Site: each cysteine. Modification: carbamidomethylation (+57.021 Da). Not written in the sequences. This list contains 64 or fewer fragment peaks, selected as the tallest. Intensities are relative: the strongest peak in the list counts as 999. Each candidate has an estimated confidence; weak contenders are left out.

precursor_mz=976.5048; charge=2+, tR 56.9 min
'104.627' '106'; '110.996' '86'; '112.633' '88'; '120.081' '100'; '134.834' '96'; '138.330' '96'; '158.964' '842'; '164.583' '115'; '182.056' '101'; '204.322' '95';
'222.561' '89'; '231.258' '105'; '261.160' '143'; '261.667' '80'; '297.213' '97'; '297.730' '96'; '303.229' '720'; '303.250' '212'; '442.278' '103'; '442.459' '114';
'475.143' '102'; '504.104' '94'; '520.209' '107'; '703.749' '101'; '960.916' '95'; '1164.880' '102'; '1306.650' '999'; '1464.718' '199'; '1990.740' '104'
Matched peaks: 120.08 (immonium F), 261.16 (b2), 442.28 (y4), 1306.65 (y12), 1464.72 (y14)
Candidate peptides: {"FLVQSAPTNNGFFSPAVR": "toss-up, 60%"}
Neutral mass: 1950.995 Da

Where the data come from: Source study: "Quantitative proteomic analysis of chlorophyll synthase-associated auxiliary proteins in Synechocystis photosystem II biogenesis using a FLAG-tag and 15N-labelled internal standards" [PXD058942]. The sample under study is from Synechocystis sp. PCC 6803. The study examines how chlorophyll synthase (ChlG) associates with Ycf39 and the high-light-inducible proteins HliC and HliD during photosystem II biogenesis in Synechocystis. FLAG-tagged ChlG complexes were pulled down from thylakoid membranes and quantified by mass spectrometry against 15N-labelled artificial protein standards. The deposited runs are two replicate pulldowns from the HliC knock-out strain after a shift to high light. Recorded for this sample: strain: FLAG-ChlG/ΔchlG/ΔhliC; genotype: FLAG-tagged ChlG, chlG deletion, hliC knockout; material: thylakoid membranes; treatment: high light (300 µmol photons m-2 s-1); time: 2 h high light; medium: BG11; extract: anti-FLAG pulldown of FLAG-ChlG complexes. Proteolysis: trypsin. MS used: Q Exactive HF.